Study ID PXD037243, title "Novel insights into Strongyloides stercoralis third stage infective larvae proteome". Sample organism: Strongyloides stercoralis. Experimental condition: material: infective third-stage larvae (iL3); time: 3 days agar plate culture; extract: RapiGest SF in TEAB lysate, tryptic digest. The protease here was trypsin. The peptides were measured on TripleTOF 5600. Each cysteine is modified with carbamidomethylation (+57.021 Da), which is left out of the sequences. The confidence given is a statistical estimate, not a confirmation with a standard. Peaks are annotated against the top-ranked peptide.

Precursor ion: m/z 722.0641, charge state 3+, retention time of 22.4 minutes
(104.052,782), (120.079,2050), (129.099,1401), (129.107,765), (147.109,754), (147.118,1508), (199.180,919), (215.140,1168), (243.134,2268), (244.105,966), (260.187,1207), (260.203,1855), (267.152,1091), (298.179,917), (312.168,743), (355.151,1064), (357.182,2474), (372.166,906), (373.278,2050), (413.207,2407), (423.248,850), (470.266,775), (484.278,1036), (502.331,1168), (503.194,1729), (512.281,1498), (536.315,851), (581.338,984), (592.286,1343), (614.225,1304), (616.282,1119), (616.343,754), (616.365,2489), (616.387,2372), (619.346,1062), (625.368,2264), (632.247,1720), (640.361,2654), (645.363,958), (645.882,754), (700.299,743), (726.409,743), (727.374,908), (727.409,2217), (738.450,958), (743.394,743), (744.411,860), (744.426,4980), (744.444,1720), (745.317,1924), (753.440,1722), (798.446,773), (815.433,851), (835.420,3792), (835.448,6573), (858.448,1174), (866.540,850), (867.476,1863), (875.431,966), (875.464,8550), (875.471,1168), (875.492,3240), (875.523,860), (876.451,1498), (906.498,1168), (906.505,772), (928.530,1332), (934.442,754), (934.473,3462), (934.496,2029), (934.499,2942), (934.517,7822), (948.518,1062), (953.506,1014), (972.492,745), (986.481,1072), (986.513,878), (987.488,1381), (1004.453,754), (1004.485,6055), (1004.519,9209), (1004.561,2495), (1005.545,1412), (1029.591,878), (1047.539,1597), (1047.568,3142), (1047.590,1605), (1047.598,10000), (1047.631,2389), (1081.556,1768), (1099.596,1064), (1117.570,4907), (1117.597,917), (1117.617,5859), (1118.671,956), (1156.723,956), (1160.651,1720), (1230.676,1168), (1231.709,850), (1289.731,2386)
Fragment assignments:
y3: 373.278
y4: 502.331
y5: 616.365
y6: 744.426
y7: 875.464
y8: 1004.519
y9: 1117.597
y10: 1230.676
b7: 835.448
b8: 934.499
b9: 1047.590
b10: 1160.651
b11: 1289.731
b11 2+: 645.363
y6-H2O: 726.409
y6-NH3: 727.409
y7-NH3: 858.448
y8-H2O: 986.513
y8-NH3: 987.488
y9-H2O: 1099.596
b9-H2O: 1029.591
a2: 267.152
a8: 906.505
internal-PVT: 298.179
internal-PVTD: 413.207
internal-EMQN: 503.194
immonium M: 104.052
immonium F: 120.079
What it could be: {"FFKPVTDVLLEMQNELLK": 0.99}
Mods: none
Elemental formula: C101H162N22O28S
Monoisotopic mass: 2163.1650 Da
Precursor error: +2.5 ppm
Share of listed intensity explained: 34%
Bond coverage: 9 of 17
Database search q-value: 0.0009